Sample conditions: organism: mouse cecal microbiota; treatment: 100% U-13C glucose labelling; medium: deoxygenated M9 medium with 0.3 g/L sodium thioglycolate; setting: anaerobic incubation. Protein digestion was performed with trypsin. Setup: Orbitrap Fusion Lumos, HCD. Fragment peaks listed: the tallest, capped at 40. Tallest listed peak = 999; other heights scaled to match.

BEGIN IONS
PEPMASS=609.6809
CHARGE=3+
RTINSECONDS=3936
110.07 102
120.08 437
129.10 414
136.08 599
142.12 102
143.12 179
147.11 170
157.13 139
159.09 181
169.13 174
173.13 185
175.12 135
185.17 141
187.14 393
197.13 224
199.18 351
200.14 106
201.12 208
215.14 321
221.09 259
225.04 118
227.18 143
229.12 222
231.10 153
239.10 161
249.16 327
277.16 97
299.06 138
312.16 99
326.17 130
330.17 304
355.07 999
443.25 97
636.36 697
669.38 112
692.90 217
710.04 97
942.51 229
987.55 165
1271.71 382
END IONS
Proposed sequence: ITEVIPVDLAIEQMKK
Estimated confidence: 90%
Modifications: none
Chemical formula: C82H143N19O25S
Theoretical neutral mass: 1826.0223 Da
Mass error: -0.8 ppm
Bonds covered: 4 of 15
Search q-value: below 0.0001
Marked peaks: y1 = 147.11, y11 = 1271.71, y11²⁺ = 636.36, y12²⁺ = 692.90, b2 = 215.14, b4 = 443.25, y1-H2O = 129.10, b2-H2O = 197.13, b3-H2O = 326.17, a2 = 187.14, internal PVD = 312.16, internal TEV = 330.17